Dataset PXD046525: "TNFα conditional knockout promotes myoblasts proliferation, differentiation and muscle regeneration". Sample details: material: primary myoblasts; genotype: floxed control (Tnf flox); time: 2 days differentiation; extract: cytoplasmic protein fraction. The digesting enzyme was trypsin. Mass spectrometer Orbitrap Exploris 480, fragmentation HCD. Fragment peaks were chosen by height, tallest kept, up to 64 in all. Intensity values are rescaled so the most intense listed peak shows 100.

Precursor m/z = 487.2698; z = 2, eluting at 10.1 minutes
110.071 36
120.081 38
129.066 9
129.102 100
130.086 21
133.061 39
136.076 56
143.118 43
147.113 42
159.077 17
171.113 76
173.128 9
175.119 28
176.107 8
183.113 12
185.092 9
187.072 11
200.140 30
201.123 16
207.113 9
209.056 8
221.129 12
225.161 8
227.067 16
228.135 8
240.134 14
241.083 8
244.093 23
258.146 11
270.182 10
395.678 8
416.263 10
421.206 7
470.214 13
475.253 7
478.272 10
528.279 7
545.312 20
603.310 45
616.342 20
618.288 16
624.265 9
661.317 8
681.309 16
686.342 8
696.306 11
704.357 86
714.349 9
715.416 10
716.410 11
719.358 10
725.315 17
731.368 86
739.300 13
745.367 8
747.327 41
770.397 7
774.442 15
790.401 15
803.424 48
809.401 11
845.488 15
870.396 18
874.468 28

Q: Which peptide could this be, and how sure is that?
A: VAVTGAEAQK
Conf.: very strong, 99%

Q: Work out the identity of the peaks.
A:
ion	m/z
y1	147.113
y4	475.253
y6	603.310
y7	704.357
y8	803.424
y9	874.468
b2	171.113
b3	270.182
y1-H2O	129.102
y1-NH3	130.086
y2-NH3	258.146
y5-H2O	528.279
y7-H2O	686.342
a2	143.118

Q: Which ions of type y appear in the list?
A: y1, y4, y6, y7, y8 and y9.